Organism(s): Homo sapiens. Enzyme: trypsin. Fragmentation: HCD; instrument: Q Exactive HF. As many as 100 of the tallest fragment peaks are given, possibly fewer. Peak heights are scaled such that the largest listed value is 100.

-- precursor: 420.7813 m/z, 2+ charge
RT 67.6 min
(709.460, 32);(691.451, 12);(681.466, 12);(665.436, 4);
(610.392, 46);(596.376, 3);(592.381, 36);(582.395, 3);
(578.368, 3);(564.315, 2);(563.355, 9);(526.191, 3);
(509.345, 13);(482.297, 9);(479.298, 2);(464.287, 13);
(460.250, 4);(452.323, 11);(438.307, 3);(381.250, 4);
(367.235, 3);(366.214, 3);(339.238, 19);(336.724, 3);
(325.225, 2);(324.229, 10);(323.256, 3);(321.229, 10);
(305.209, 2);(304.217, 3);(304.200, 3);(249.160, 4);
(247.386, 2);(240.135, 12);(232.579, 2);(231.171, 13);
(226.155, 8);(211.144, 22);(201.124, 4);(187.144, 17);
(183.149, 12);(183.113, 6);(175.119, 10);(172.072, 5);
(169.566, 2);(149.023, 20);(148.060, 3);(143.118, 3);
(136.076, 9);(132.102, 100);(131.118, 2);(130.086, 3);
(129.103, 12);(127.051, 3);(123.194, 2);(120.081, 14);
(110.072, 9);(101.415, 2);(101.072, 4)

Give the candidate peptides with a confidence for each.
KPLIGTVL [very high]

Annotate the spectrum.
y1: 132.102
int. TV-H2O: 183.113
int. PL-CO: 183.149
int. TV: 201.124
int. PL: 211.144
b2: 226.155
y2: 231.171
b3-H2O: 321.229
int. PLI: 324.229
b3: 339.238
int. PLIG: 381.250
b4: 452.323
int. PLIGT: 482.297
b5: 509.345
a6: 582.395
b6-H2O: 592.381
b6: 610.392
a7: 681.466
b7-H2O: 691.451
b7: 709.460

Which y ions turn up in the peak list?
y1 and y2.

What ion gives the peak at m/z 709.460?
The signal at m/z 709.460 is annotated b7: the first 7 residues (KPLIGTV), charge 1+.

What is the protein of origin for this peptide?
Cadherin-5 (CDH5, P33151), residues 387 to 394.